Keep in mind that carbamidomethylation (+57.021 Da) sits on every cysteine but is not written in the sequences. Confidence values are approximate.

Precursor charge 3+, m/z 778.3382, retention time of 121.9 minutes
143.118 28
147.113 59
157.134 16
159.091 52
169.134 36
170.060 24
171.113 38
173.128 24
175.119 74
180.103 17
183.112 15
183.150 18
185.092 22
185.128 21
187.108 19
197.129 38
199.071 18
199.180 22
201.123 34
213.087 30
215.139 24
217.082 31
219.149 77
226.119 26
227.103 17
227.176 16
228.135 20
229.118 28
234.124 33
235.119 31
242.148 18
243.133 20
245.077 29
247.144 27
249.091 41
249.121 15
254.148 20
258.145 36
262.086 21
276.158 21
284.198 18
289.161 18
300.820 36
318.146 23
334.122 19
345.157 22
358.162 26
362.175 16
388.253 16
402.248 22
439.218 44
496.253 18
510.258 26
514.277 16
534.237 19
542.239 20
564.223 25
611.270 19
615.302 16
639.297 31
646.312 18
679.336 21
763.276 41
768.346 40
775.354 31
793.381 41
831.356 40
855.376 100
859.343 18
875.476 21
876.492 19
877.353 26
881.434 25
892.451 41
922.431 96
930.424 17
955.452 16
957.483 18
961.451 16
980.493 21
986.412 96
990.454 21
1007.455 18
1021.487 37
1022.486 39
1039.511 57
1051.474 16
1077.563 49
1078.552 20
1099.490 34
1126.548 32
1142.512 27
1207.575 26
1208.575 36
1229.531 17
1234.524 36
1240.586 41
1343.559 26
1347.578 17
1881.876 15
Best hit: M(+15.99)TLSDPSELDELMSEEAYEK
Posterior probability: 0.99
Other contenders: none
PTMs: oxidation on M1
Molecular formula: C97H153N21O41S2
Theoretical neutral mass: 2331.9974 Da
Intensity explained: 26%
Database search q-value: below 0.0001
Fragment ions:
ion	m/z
y1	147.113
y2	276.158
y3	439.218
y4	510.258
y5	639.297
y6	768.346
y7	855.376
y8	986.412
y9	1099.490
y11	1343.559
b2	249.091
b3	362.175
b5	564.223
b8	877.353
b9	990.454
b11	1234.524
b12	1347.578
y2-H2O	258.145
b2-CH4SO	185.092
b8-H2O	859.343
internal ELD	358.162
Further peaks fit a co-eluting peptide: VTM(+15.99)WVFEEDIGGR (2+, m/z 777.87): y1 175.119, b2 201.123, y3 289.161, y4 402.248, b4 534.237, y6 646.312, y7 775.354, y8 922.431, y10 1207.575

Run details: Taxon: Rattus norvegicus. Sample conditions: strain: Sprague-Dawley; material: liver; treatment: disulfiram; dose: 100 mg/kg body weight; medium: standard diet; time: 12 weeks. Enzymatic digestion was performed using trypsin. The instrument was Q Exactive, and the fragmentation method was HCD.